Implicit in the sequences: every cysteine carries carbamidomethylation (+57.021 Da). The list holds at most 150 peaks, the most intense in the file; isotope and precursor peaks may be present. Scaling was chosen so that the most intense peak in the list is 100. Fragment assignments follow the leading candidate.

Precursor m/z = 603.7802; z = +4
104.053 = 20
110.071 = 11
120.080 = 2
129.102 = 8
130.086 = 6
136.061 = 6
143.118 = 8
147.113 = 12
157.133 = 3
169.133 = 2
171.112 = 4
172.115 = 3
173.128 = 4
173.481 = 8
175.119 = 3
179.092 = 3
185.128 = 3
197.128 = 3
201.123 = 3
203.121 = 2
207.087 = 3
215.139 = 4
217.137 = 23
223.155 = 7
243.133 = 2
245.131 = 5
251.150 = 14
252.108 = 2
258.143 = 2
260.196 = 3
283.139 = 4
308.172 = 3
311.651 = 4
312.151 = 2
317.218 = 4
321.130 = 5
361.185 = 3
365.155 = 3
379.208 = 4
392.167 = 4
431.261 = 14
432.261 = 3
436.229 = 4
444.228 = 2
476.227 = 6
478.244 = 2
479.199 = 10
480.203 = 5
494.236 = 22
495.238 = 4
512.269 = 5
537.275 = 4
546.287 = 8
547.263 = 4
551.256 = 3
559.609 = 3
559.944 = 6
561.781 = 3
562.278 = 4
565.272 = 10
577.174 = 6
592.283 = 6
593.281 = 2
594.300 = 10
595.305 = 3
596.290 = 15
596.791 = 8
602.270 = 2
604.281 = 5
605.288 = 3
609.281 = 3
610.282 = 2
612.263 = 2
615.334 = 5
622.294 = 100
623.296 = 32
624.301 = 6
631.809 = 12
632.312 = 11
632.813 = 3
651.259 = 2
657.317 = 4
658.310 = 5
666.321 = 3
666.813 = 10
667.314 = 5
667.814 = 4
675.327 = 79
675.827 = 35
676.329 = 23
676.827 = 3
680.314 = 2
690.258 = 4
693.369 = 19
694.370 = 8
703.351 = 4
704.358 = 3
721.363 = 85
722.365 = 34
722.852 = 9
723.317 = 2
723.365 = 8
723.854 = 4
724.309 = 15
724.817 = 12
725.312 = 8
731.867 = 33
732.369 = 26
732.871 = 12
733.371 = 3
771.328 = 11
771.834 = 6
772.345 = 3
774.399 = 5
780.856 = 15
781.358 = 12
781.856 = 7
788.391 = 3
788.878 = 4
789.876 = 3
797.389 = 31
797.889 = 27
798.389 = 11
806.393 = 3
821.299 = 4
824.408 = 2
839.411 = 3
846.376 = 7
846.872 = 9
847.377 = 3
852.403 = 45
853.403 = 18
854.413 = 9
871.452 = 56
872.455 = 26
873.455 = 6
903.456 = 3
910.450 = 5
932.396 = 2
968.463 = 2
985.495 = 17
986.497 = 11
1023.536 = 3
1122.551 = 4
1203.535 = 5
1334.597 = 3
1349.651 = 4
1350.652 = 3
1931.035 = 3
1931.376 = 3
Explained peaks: imm(M) 104.053; imm(H) 110.071; y1-H2O 129.102; y1-NH3 130.086; internal-LG-CO 143.118; y1 147.113; internal-PV-CO 169.133; internal-LG 171.112; internal-IS-CO 173.128; internal-PV 197.128; internal-IS 201.123; internal-MI-CO 217.137; a2 223.155; internal-MI 245.131; b2 251.150; internal-HN 252.108; y2 260.196; b6 2+ 283.139; b3 308.172; b7 2+ 311.651; b7 2+ M+1 312.151; y3 317.218; b8 2+ 361.185; b4 379.208; y4 431.261; y4 M+1 432.261; y8 2+ 436.229; b5-H2O 476.227; b5 494.236; b5 M+1 495.238; a6 537.275; y5 546.287; b6-H2O 547.263; y10 2+ 561.781; b12 2+ 562.278; b6 565.272; a7 594.300; a7 M+1 595.305; y11-H3PO4 2+ 596.290; y11-H3PO4 2+ M+1 596.791; internal-PVEDNG 612.263; b7 622.294; b7 M+1 623.296; b7 M+2 624.301; y12-H3PO4 2+ 631.809; y12-H3PO4 2+ M+1 632.312; y12-H3PO4 2+ M+2 632.813; y6-H2O 657.317; y6-NH3 658.310; y6 675.327; y6 M+1 676.329; a8 693.369; a8 M+1 694.370; b8-H2O 703.351; b8-H2O M+1 704.358; b8 721.363; b8 M+1 722.365; b8 M+2 723.365; y13 2+ 724.309; y13 2+ M+1 724.817; y13 2+ M+2 725.312; y14-H3PO4 2+ 731.867; y14-H3PO4 2+ M+1 732.369; y14-H3PO4 2+ M+2 732.871; y14-H3PO4 2+ M+3 733.371; b15 2+ 771.328; b15 2+ M+1 771.834; y14-NH3 2+ 772.345; y7 774.399; y14 2+ 780.856; y14 2+ M+1 781.358; y14 2+ M+2 781.856; y15-H3PO4 2+ 797.389; y15-H3PO4 2+ M+1 797.889; y15-H3PO4 2+ M+2 798.389; a9 824.408; y15 2+ 846.376; y15 2+ M+1 846.872; y15 2+ M+2 847.377; b9 852.403; b9 M+1 853.403; b9 M+2 854.413; y8 871.452; y8 M+1 872.455; y8 M+2 873.455; y9-NH3 968.463; y9 985.495; y9 M+1 986.497; y10 1122.551; y13-H3PO4 1349.651; y13-H3PO4 M+1 1350.652
Candidate: HLGADAGVMISAS(ph)HNPVEDNGIK
Probability: 0.98
Modified residues: phosphorylation on S13; Elemental formula: C98H159N30O37PS; Share of listed intensity explained: 82%; Cleavages seen: 20 of 22; Observed mass: 2411.092 Da

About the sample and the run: Sample: Alicyclobacillus acidoterrestris. The sample: material: cells; medium: AAM medium. For digestion, trypsin was used. Mass spectrometer Q Exactive HF, fragmentation HCD.